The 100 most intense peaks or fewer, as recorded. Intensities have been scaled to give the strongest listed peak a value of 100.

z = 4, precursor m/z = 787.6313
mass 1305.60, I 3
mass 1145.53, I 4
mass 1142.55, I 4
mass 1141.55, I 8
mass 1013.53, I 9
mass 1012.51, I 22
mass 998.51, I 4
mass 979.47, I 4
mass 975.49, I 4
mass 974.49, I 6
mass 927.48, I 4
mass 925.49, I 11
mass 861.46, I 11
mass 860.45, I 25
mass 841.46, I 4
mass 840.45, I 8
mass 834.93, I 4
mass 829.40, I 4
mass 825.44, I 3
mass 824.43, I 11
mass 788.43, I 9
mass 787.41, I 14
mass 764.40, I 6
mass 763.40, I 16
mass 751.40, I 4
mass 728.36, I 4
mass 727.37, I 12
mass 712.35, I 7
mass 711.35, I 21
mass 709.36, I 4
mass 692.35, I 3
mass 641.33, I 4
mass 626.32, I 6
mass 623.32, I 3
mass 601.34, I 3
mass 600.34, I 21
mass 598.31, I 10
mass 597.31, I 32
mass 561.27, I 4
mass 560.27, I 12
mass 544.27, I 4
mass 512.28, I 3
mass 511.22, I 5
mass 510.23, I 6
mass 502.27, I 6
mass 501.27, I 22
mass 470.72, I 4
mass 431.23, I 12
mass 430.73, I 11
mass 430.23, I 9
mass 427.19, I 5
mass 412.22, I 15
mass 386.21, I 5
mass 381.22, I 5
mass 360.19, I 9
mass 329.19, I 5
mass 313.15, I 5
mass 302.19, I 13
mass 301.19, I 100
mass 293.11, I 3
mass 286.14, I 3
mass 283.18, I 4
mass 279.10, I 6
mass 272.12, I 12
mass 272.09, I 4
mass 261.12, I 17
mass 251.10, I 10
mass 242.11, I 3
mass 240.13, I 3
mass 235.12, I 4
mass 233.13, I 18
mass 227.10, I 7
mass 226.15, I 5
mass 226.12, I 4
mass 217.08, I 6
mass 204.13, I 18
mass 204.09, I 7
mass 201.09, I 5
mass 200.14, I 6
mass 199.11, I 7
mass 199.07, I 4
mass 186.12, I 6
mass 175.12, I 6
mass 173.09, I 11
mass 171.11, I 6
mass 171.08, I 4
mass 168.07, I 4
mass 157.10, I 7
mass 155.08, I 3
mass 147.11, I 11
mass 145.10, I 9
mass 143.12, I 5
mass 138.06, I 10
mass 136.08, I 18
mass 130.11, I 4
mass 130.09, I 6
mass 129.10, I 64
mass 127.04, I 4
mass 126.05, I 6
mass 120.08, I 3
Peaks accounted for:
147.11 → y1 +K
204.13 → y2 +G
301.19 → y3 +P
430.23 → y4 +E
501.27 → y5 +A
600.34 → y6 +V
763.40 → y7 +Y
860.45 → y8 +P
430.73 → y8++
974.49 → y9 +N
1305.60 → y12 +DTD
200.14 → b2 +KA
512.28 → b6
626.32 → b7 +N
727.37 → b8 +T
840.45 → b9 +I
927.48 → b10 +S
998.51 → b11 +A
834.93 → b17++
979.47 → b20++ +SSD
129.10 → y1-H2O
130.09 → y1-NH3
186.12 → y2-H2O
283.18 → y3-H2O
412.22 → y4-H2O
709.36 → b8-H2O
242.11 → internal-PSG
286.14 → internal-GLD
313.15 → internal-APSG
360.19 → internal-PYV
427.19 → internal-PSGAN
431.23 → internal-PYVA
560.27 → internal-PYVAE
136.08 → Imm-Y
130.11 → y1-H2O iso1
302.19 → y3 iso1
502.27 → y5 iso1
561.27 → internal-PYVAE iso1
601.34 → y6 iso1
841.46 → b9 iso1
975.49 → y9 iso1
Match: KAPSGANTISAKQEGLDSSDTDNPYVAEPGK [confident]
Modified residues: none
Elemental formula: C132H211N37O52
Calculated monoisotopic mass: 3146.5004 Da
Matched intensity: 53%
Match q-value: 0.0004
Neutral mass: 3146.496 Da
Order not shown by the fragments: K1-A2, P3-A6, K12-D17, T21-D22

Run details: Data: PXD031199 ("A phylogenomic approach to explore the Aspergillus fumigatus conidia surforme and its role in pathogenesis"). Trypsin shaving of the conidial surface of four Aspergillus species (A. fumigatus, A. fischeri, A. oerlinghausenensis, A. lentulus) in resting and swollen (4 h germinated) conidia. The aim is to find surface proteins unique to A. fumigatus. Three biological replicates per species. Experimental condition: material: conidial surface peptides (trypsin shaving); medium: potato dextrose agar. The enzyme used for digestion was trypsin. The instrument was Q Exactive HF.